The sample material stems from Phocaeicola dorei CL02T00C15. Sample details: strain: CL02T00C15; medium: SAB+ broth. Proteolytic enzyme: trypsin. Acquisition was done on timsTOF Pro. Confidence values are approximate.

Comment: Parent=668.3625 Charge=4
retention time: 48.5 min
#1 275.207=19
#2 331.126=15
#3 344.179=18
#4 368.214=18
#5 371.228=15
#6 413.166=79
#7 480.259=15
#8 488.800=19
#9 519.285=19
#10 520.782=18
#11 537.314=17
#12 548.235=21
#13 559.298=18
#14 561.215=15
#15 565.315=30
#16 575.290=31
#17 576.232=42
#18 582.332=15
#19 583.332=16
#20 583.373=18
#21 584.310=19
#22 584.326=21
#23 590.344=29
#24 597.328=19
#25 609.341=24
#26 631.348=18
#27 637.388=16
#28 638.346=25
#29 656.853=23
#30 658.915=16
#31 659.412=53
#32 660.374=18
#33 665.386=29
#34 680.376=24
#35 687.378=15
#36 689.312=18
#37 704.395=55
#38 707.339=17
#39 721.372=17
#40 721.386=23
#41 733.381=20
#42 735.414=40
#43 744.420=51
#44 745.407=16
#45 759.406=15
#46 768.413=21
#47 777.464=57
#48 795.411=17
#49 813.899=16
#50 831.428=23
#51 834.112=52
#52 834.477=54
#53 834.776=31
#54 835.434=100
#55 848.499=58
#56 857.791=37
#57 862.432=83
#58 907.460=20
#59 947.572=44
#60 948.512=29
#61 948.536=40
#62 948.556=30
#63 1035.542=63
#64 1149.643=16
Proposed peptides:
1. VAVQSLHVIPGEEYLSLMNTDVKK [very high, 99%]
Modifications: none
Molecular formula: C119H196N30O37S
Precursor mass error: +4.1 ppm
Bonds covered: 13 of 23
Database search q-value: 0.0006
Observed mass: 2669.421 Da
Stretches of unproven order: V3-H7, G11-E13, Y14-L15, T20-V22
What each peak is:
mz,ion
835.434,y7
862.432,y15²⁺
413.166,internal PGEE
1035.542,y9
704.395,y6
834.477,b8
834.112,y22³⁺
947.572,b9
576.232,internal PGEEY
735.414,b7
857.791,y23³⁺
575.290,y15³⁺
590.344,y5
948.512,y8
680.376,b13²⁺
275.207,y2
368.214,b7²⁺
689.312,internal PGEEYL
813.899,y14²⁺
687.378,y6-NH3
331.126,internal NTD